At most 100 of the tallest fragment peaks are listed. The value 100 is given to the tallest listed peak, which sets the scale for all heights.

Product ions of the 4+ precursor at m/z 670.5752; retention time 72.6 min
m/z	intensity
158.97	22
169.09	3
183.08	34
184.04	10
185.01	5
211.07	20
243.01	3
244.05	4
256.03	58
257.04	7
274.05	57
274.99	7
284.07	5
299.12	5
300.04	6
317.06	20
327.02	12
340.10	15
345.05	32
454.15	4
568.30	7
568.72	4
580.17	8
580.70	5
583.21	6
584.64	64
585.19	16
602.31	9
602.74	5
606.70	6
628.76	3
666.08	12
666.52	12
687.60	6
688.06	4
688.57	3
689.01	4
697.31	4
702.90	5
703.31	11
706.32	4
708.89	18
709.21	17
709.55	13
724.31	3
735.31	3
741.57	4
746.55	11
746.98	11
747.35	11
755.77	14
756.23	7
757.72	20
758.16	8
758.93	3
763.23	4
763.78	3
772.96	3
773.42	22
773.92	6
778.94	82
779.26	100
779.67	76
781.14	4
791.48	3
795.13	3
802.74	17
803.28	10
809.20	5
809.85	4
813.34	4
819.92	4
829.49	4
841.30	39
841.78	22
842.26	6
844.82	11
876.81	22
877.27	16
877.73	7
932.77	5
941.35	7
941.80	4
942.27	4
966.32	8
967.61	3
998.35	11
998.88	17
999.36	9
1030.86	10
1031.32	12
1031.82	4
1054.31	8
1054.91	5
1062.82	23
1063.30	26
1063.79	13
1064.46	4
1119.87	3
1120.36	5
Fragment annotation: 755.77 is y13(2+) | 841.78 is y15(2+) +GN | 876.81 is y16(2+) +A | 998.88 is y18(2+) +NE | 1063.30 is y19(2+) +E | 709.21 is y19(3+) | 779.26 is y21(3+) +PI | 802.74 is y22(3+) +A | 158.97 is b2 +GT | 274.05 is b3 +D | 345.05 is b4 +A | 791.48 is b16(2+) | 256.03 is b3-H2O | 327.02 is b4-H2O | 317.06 is a4 | 585.19 is b12(2+) or y16(3+) | 746.98 is y20(3+) or y13-H2O(2+)
Shortlist:
1. GTDAPIENEAGNGLKNDRYTVAM[Oxidation]AR, high
Molecular formula: C110H179N35O41S | Calculated mass: 2678.2718 Da | Mass error: -0.1 ppm | Intensity explained: 35% | Bond coverage: 9 of 24 | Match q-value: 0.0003 | From protein: Peptidyl-prolyl cis-trans isomerase (ppiB, Q0KCB2) | Organism: Cupriavidus necator | Order not fixed by the main ion series: G1-T2, P5-I6, N8-E9, G11-N12, G13-N16, D17-R25

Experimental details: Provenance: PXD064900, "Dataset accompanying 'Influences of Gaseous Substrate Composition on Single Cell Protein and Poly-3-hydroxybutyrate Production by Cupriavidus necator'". The sample was obtained from Cupriavidus necator H16. Conditions of this sample: strain: H16 (ATCC 17699); material: cell pellet; medium: defined minimal medium DSM 55 modified. The digestion used trypsin. Analysis was carried out on Orbitrap Fusion Lumos. Fragment m/z values are accurate only to about 0.5.